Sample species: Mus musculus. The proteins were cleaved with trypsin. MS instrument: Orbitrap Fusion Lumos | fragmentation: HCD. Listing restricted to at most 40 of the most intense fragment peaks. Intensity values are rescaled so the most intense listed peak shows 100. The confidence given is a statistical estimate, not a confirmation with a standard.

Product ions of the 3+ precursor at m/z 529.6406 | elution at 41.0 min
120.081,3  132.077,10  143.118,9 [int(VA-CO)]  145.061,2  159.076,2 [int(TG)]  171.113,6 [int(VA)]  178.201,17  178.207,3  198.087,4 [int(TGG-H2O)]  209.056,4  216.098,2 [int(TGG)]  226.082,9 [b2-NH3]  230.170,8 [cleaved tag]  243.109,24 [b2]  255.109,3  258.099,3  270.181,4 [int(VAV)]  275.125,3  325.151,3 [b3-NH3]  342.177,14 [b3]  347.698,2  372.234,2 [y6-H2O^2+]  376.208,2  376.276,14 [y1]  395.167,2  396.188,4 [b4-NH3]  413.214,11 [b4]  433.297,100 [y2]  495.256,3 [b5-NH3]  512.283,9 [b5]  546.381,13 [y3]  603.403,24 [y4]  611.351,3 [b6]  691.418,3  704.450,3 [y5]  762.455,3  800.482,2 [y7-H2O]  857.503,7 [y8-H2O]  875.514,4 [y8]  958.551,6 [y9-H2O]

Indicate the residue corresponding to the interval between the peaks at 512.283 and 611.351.
The residue matching the gap of 99.068 is valine (V), residue mass 99.068.

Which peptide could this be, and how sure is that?
NQVAVVTGGGTGIGK(tmt)
ID confidence: high
Not ruled out: n/a

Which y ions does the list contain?
y1, y2, y3, y4, y5 and y8.

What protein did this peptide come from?
Peroxisomal trans-2-enoyl-CoA reductase (Pecr, Q99MZ7), residues 18 to 32.